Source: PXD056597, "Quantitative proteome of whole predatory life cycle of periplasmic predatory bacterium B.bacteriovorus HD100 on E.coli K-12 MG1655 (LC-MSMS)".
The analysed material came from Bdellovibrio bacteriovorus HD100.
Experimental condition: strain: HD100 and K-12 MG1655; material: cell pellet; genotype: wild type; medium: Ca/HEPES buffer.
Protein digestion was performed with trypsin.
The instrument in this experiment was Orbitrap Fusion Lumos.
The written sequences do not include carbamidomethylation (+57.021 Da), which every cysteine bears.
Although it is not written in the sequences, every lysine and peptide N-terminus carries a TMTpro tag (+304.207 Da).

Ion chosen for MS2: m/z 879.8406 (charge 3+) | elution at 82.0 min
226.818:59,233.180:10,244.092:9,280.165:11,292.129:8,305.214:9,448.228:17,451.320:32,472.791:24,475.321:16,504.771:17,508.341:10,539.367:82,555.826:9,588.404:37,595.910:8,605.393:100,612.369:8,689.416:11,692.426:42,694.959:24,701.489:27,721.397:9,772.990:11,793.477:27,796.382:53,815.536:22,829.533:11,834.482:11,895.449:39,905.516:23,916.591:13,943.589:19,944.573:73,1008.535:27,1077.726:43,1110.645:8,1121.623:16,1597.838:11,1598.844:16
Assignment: GIILNEPSLIAYQQTSPGK 99%
Modifications: only the fixed ones | Share of listed intensity explained: 40% | Protein match: Cell shape-determining protein MreB (mreB, Q6MMA0) | Residues: 33-51 | Observed mass: 2636.500 Da | Residues the ladder does not order: G1-I2, P7-Q14
Peaks accounted for: intact tag at 305.214 | y1 at 451.320 | b2 at 475.321 | y2 at 508.341 | b3 at 588.404 | y3 at 605.393 | y4 at 692.426 | b4 at 701.489 | y5 at 793.477 | b5 at 815.536 | b6 at 944.573 | b8-H2O at 1110.645
Likely co-fragmented peptide: SGTMDVILAGGTENMSQMPTLPPKK (4+), giving b5 at 796.382 | b6 at 895.449 | b7 at 1008.535 | y4 at 1077.726 | b8 at 1121.623